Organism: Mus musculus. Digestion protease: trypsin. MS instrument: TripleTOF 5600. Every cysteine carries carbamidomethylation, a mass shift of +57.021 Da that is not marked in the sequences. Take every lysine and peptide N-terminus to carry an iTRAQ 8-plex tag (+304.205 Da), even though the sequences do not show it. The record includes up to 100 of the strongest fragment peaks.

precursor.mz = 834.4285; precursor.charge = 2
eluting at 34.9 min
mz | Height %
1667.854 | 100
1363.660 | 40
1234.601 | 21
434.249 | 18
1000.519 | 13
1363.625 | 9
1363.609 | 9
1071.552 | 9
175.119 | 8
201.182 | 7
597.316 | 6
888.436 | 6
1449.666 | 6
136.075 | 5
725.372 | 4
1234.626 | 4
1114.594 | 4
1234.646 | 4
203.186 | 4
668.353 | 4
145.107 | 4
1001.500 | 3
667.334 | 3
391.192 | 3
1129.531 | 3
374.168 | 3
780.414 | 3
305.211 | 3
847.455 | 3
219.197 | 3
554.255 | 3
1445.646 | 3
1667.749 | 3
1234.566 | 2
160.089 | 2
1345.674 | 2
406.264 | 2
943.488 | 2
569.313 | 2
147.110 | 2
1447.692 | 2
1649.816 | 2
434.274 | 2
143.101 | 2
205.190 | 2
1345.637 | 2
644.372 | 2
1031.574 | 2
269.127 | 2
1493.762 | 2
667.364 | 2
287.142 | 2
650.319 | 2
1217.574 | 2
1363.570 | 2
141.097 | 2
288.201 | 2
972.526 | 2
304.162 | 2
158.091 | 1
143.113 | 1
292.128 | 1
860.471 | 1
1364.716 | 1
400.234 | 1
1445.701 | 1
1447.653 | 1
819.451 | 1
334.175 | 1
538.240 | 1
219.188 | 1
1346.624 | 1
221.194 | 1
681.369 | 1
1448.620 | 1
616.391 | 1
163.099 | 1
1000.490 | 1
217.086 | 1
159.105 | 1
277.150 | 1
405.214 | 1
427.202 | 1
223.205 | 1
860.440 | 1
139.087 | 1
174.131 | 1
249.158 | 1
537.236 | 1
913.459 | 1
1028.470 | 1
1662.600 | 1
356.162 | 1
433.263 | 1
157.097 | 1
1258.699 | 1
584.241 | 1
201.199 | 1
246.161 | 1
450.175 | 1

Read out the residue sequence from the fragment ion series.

Neutral precursor mass: 1666.842 Da, from m/z 834.4285 at charge 2+.

y series (read from the C-terminus; start 19.018, water plus a proton):
y1 175.119: +156.101 = R
y2 304.162: +129.043 = E
y3 391.192: +87.030 = S
y4 554.255: +163.063 = Y
y5 667.334: +113.079 = L/I
y6 780.414: +113.080 = L/I
y7 943.488: +163.074 = Y
y8 1000.519: +57.031 = G
y9 1071.552: +71.033 = A
y10 1234.601: +163.049 = Y
Difference between MH+ and the last y ion: 433.25 = E with the terminal +304.21

Series: b; read from: N-terminus; start: a proton (1.007):
b1 434.249: +433.242 = E with the terminal +304.21
b2 597.316: +163.067 = Y
b3 668.353: +71.037 = A
b4 725.372: +57.019 = G
b5 888.436: +163.064 = Y
b7 1114.594: +226.158 = perhaps L/I + L/I

Peptide match EYAGYLLYSER; calc. mass 1666.851 Da. Note that the steps do not separate L from I.

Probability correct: 99%
Matched peaks: 136.075 imm. Y, 158.091 y1-NH3, 175.119 y1, 292.128 internal YAG, 304.162 y2, 305.211 intact tag, 334.175 y5++, 374.168 y3-NH3, 391.192 y3, 405.214 internal AGYL, 406.264 a1, 434.249 b1, 537.236 y4-NH3, 554.255 y4, 569.313 a2, 597.316 b2, 650.319 y5-NH3, 667.334 y5, 668.353 b3, 725.372 b4, 780.414 y6, 860.440 a5, 888.436 b5, 943.488 y7, 1000.519 y8, 1071.552 y9, 1114.594 b7, 1217.574 y10-NH3, 1234.601 y10, 1364.716 b9, 1493.762 b10, 1667.854 parent